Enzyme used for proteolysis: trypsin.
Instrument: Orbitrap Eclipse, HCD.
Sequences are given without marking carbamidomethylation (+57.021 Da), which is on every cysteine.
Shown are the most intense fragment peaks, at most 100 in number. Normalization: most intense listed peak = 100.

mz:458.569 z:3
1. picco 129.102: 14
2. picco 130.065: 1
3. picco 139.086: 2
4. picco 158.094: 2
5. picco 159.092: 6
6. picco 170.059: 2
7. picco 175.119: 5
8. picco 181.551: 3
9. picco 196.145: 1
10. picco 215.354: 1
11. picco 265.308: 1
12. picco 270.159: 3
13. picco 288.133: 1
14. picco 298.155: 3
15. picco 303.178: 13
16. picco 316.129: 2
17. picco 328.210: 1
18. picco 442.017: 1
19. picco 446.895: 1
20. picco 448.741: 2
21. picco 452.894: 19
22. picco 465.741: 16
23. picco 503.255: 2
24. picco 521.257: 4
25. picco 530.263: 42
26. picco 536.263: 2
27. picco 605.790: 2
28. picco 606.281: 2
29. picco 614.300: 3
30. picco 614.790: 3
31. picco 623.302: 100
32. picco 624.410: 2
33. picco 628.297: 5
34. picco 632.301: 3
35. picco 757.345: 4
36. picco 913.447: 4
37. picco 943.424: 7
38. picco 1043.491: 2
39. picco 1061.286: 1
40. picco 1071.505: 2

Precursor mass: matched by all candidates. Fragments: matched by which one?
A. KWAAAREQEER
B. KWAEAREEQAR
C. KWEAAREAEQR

The answer is C. Totals of matched b and y ions: 4 for A, 6 for B and 9 for C.

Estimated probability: 0.99
Fragment assignments: 175.12 = y(1); 303.18 = y(2); 503.26 = y(4); 632.30 = y(5); 465.74 = y(8)++; 530.26 = y(9)++; 623.30 = y(10)++; 158.09 = b(2)++; 536.26 = b(9)++; 913.45 = y(8)-NH3; 521.26 = y(9)-H2O++; 614.79 = y(10)-NH3++; 298.16 = b(2)-NH3; 452.89 = prec-NH3+++; 288.13 = int(WE-CO); 316.13 = int(WE); 159.09 = imm(W)